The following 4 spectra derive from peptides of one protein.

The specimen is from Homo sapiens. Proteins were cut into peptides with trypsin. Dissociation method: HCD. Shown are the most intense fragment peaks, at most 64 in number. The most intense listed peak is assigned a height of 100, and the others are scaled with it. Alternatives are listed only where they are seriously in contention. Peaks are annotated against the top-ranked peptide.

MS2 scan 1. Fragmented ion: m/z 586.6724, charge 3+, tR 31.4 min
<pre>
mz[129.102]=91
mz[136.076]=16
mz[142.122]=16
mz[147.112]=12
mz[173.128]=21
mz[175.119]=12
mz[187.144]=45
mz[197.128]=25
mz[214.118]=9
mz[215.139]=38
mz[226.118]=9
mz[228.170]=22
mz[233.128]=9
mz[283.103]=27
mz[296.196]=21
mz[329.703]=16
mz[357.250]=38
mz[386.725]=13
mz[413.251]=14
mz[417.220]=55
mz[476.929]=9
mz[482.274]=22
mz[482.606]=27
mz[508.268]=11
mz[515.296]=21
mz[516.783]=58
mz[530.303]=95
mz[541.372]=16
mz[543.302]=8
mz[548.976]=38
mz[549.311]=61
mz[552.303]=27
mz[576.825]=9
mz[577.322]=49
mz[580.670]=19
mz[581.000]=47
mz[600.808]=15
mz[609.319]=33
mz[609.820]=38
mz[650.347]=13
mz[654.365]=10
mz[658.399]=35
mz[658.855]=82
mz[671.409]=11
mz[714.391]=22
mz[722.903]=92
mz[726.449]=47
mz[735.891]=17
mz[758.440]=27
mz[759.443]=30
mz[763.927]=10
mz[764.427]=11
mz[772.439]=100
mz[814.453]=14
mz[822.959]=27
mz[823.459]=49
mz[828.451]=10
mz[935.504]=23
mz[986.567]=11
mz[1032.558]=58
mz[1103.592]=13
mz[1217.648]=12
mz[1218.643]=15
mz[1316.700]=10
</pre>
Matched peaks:
y1	175.119
y3	417.220
y4	530.303
y5	658.399
y5²⁺	329.703
y6	772.439
y6²⁺	386.725
y7	935.504
y8	1032.558
y8²⁺	516.783
y9	1103.592
y9²⁺	552.303
y10	1217.648
y10²⁺	609.319
y11	1316.700
y11²⁺	658.855
y12²⁺	722.903
y12³⁺	482.274
y13³⁺	515.296
y14²⁺	822.959
y14³⁺	548.976
b2	215.139
b5	541.372
b7	726.449
b9	986.567
y8-NH3²⁺	508.268
y10-NH3²⁺	600.808
y11-NH3²⁺	650.347
y12-NH3²⁺	714.391
y13-NH3²⁺	763.927
y14-NH3²⁺	814.453
b2-H2O	197.128
b3-H2O	296.196
a2	187.144
p-H2O³⁺	580.670
p-NH3³⁺	581.000
int(VN)	214.118
int(VK)	228.170
int(KVNA)	413.251
immonium Y	136.076
y12³⁺ isotope	482.606
y14³⁺ isotope	549.311
y10²⁺ isotope	609.820
y13-NH3²⁺ isotope	764.427
y14²⁺ isotope	823.459
y10 isotope	1218.643
Assignment: ITVKVNAPYNKINQR (99%)

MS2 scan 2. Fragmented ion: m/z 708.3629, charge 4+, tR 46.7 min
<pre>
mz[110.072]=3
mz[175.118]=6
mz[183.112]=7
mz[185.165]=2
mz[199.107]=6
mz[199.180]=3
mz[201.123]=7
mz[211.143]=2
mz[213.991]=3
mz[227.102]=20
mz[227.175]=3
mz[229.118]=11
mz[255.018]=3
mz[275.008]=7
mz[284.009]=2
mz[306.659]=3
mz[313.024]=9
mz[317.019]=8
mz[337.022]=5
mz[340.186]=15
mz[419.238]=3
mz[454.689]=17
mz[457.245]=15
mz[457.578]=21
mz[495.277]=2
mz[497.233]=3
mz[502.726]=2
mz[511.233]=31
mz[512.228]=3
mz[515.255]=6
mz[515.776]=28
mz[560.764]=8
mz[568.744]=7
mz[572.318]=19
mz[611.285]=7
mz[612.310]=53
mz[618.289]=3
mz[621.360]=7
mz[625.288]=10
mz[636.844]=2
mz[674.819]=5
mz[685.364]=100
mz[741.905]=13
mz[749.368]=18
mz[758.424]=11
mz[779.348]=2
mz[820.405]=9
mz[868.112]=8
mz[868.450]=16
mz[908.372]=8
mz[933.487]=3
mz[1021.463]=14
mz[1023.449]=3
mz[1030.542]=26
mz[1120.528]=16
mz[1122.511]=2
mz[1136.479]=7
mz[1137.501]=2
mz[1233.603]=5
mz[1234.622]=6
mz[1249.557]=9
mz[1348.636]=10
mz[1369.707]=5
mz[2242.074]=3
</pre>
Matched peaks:
y1	175.118
y4	515.255
y5	612.310
y5²⁺	306.659
y6	749.368
y7	820.405
y8	933.487
y9	1030.542
y9²⁺	515.776
y10²⁺	572.318
y11²⁺	636.844
y12	1369.707
y12²⁺	685.364
y12³⁺	457.245
y13²⁺	741.905
y23³⁺	868.112
b2	229.118
b10	1136.479
b10²⁺	568.744
b11	1249.557
b11²⁺	625.288
b12	1348.636
b12²⁺	674.819
a2	201.123
int(PE-CO)	199.107
int(IP)	211.143
int(PE)	227.102
int(IPE)	340.186
int(PLAH)	419.238
int(PELPLA)	621.360
immonium H	110.072
y12³⁺ isotope	457.578
y23³⁺ isotope	868.450
Assignment: LDPEENHTAELVIPELPLAHPPNER (99%)

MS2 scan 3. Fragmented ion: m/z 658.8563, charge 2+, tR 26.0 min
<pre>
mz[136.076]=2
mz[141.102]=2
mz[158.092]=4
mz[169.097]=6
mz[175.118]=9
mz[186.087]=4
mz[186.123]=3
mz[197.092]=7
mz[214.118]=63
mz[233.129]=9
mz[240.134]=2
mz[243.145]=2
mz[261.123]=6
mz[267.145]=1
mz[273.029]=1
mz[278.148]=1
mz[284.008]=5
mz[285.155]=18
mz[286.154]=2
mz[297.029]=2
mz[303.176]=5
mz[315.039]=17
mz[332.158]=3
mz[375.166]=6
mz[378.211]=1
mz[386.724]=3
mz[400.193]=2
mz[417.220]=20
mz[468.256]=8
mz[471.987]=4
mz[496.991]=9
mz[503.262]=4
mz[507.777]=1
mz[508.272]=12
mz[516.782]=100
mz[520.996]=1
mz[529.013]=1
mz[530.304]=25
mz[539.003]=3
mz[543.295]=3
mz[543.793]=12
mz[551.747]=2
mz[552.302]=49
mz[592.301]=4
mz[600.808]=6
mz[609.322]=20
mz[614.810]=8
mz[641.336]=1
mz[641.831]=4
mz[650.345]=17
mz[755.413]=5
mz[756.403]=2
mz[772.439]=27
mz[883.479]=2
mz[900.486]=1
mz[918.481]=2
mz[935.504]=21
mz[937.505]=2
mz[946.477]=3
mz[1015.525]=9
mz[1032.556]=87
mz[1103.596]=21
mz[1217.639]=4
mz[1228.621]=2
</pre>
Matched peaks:
y1	175.118
y2	303.176
y3	417.220
y4	530.304
y6	772.439
y6²⁺	386.724
y7	935.504
y7²⁺	468.256
y8	1032.556
y8²⁺	516.782
y9	1103.596
y9²⁺	552.302
y10	1217.639
y10²⁺	609.322
b2	214.118
b3	285.155
b8	900.486
b9²⁺	507.777
y1-NH3	158.092
y2-NH3	286.154
y3-NH3	400.193
y6-NH3	755.413
y6-NH3²⁺	378.211
y7-NH3	918.481
y8-NH3	1015.525
y8-NH3²⁺	508.272
y9-NH3²⁺	543.793
y10-NH3²⁺	600.808
b2-NH3	197.092
b3-H2O	267.145
a2	186.123
p-NH3²⁺	650.345
int(AP-CO)	141.102
int(AP)	169.097
int(NA)	186.087
int(PY-CO)	233.129
int(NK)	243.145
int(PY)	261.123
int(APY)	332.158
int(PYN)	375.166
int(PYNK)	503.262
immonium Y	136.076
Assignment: VNAPYNKINQR (99%)

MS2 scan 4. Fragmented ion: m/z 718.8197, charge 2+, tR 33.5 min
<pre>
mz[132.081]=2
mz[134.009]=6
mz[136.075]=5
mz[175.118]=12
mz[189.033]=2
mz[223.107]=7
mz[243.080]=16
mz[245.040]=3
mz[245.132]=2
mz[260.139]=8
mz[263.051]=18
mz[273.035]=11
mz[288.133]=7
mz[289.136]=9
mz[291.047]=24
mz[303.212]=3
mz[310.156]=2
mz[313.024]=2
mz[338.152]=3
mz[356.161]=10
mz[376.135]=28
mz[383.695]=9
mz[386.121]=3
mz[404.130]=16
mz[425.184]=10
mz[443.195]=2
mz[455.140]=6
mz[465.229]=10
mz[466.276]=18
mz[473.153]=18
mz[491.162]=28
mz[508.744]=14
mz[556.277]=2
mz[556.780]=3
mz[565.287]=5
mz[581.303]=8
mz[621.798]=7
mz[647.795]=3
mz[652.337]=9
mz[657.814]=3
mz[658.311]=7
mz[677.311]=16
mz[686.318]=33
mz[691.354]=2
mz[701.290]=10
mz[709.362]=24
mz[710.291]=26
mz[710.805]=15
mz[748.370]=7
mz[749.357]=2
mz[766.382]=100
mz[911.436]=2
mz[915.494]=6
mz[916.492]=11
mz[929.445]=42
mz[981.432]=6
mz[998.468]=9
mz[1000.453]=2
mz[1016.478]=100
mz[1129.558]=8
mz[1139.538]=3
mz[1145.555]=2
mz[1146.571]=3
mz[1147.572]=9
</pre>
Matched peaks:
y1	175.118
y2	303.212
y3	466.276
y4	581.303
y5	652.337
y6	709.362
y7	766.382
y7²⁺	383.695
y8	929.445
y8²⁺	465.229
y9	1016.478
y9²⁺	508.744
y10	1129.558
y10²⁺	565.287
y6-H2O	691.354
y7-H2O	748.370
y7-NH3	749.357
y8-H2O	911.436
y9-H2O	998.468
y10-H2O²⁺	556.277
immonium Y	136.075
y10-H2O²⁺ isotope	556.780
Assignment: C[+57.0215]M[+15.9949]ISYGGADYKR (99%)

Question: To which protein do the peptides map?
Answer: Programmed cell death 1 ligand 1 (CD274, Q9NZQ7).

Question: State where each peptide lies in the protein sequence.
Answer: CMISYGGADYKR (114-125), ITVKVNAPYNKINQR (126-140), VNAPYNKINQR (130-140), LDPEENHTAELVIPELPLAHPPNER (214-238).

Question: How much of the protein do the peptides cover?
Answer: 52 out of 290 residues (18%).